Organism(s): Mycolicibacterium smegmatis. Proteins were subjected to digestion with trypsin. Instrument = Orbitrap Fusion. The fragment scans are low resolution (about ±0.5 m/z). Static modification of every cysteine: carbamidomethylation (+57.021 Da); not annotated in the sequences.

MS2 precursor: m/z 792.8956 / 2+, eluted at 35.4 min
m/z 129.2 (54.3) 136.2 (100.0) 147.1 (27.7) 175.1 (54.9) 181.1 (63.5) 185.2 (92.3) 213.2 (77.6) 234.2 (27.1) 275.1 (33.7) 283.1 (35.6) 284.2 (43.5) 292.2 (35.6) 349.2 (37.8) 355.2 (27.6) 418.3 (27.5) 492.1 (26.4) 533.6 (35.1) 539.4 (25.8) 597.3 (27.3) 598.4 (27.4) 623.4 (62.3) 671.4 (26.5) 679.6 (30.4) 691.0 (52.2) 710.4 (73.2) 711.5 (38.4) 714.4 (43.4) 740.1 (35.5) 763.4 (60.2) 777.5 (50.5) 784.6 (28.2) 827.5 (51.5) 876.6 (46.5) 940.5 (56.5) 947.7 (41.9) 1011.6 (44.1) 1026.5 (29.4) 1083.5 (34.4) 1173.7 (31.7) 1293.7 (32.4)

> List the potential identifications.
YQGPQALGM(ox)PELHK, high

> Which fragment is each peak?
623.4: y5
940.5: y8
129.2: y1-H2O
827.5: y7
1011.6: y9
284.2: y2
349.2: b3
292.2: b2
275.1: b2-NH3
1293.7: y12
147.1: y1
418.3: a4